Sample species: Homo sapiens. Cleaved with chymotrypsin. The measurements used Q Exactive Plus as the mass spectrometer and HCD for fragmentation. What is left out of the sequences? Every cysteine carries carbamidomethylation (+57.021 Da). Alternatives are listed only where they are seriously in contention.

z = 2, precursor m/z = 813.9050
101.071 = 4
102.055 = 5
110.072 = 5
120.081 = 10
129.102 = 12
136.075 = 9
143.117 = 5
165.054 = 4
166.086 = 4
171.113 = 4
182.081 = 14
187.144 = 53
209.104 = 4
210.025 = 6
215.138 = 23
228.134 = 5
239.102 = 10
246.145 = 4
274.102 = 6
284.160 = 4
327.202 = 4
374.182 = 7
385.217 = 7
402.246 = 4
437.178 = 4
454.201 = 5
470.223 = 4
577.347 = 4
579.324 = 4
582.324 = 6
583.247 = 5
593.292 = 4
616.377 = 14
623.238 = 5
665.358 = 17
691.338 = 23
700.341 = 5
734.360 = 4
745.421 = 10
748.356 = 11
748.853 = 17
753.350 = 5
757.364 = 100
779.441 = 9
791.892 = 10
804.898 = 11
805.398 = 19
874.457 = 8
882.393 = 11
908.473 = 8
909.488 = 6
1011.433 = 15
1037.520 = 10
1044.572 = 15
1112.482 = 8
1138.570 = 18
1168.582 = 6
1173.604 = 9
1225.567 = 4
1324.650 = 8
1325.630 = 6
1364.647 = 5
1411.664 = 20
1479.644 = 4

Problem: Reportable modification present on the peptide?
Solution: Affirmative: cyclisation to pyroglutamate on the N-terminus.

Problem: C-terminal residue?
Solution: Leucine or isoleucine (L/I).

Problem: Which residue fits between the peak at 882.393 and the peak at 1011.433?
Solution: Between the peaks lies a gap of 129.040, matching glutamate (E), for which the residue mass is 129.043.

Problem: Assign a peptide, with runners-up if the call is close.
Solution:
1. (-17.03)-QGEREGLEETLRNL: 0.99

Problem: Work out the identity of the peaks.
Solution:
immonium Q: 101.07
immonium E: 102.06
y2-H2O: 228.13
y2: 246.15
y3-NH3: 385.22
y3: 402.25
b4-NH3: 437.18
b4: 454.20
b5: 583.25
y5: 616.38
b6-NH3: 623.24
y11^2+: 665.36
b12^2+: 691.34
y6: 745.42
b13^2+: 748.36
b13^2+ isotope: 748.85
b7: 753.35
p-H2O^2+: 804.90
p-NH3^2+: 805.40
y7: 874.46
b8: 882.39
b9: 1011.43
y9: 1044.57
b10: 1112.48
y10: 1173.60
b11: 1225.57
b12-NH3: 1364.65

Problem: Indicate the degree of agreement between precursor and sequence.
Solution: The error is -3.4 ppm, given a calculated m/z of 813.9077.

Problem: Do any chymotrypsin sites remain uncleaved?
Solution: Total missed: 2 (after L7 and L11).